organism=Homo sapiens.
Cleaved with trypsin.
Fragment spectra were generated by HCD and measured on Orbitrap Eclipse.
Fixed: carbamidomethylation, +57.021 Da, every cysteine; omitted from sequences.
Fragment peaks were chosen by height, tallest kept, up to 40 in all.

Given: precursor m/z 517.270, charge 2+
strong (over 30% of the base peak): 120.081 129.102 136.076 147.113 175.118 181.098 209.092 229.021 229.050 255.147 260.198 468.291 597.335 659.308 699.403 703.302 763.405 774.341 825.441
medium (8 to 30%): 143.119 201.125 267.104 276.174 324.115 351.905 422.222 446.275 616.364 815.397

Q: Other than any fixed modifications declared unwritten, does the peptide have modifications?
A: Yes, list cyclisation to pyroglutamate on the N-terminus.

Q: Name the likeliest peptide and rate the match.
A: [Gln->pyro-Glu]-QPDLEHALK 0.99

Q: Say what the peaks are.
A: 129.102 y1-H2O+, 147.113 y1+, 181.098 a2+, 209.092 b2+, 260.198 y2+, 324.115 b3+, 468.291 y4+, 597.335 y5+, 703.302 b6+, 774.341 b7+, 825.441 y7+

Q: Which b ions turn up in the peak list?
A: b2, b3, b6 and b7.

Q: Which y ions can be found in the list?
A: y1, y2, y4, y5 and y7.

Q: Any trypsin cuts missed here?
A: None were missed.